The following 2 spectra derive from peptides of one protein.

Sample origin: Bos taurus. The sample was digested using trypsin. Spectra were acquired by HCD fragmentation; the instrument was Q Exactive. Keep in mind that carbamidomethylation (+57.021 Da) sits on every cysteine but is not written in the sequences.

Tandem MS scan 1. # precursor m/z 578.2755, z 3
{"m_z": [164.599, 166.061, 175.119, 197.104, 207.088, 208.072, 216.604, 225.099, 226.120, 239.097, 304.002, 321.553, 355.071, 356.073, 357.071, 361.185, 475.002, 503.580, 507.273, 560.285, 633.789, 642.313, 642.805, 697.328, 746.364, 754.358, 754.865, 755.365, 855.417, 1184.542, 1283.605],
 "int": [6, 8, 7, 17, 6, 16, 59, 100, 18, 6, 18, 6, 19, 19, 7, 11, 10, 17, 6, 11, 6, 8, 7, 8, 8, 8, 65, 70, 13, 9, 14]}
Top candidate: SHPQVNSQTGHAQGER
Confidence: confident, 99%
Marked peaks: 175.119: y1; 361.185: y3; 560.285: y5; 697.328: y6; 754.358: y7; 855.417: y8; 1184.542: y11; 1283.605: y12; 642.313: y12++; 754.865: y14++; 503.580: y14+++; 225.099: b2; 633.789: y12-NH3++; 746.364: y14-NH3++; 207.088: b2-H2O; 216.604: b4-H2O++; 197.104: a2; 226.120: internal PQ; 755.365: y14++ isotope

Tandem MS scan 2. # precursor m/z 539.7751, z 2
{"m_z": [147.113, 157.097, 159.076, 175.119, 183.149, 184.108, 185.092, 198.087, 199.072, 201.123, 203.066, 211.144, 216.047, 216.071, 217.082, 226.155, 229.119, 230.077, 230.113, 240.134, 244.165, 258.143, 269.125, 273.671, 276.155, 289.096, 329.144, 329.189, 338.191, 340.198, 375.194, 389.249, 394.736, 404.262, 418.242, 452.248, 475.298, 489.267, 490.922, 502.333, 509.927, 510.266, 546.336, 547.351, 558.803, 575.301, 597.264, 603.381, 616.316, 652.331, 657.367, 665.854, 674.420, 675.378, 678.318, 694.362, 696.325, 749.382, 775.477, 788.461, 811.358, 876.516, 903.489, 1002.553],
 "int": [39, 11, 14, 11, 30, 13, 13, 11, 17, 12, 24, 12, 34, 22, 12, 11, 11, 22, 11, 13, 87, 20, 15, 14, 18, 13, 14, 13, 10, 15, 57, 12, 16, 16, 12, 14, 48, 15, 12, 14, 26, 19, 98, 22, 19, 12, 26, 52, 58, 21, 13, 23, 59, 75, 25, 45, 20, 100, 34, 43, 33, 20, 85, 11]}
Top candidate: ESLPYNVEK
Confidence: confident, 99%
Marked peaks: 147.113: y1; 276.155: y2; 489.267: y4; 652.331: y5; 749.382: y6; 375.194: y6++; 217.082: b2; 258.143: y2-H2O; 199.072: b2-H2O
Likely also present: SDTTATLTIR, charge 2, m/z 539.79; its peaks: 175.119: y1; 203.066: b2; 389.249: y3; 502.333: y4; 603.381: y5; 674.420: y6; 876.516: y8

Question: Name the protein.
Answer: Transport and Golgi organization protein 1 homolog (MIA3, Q0VC16).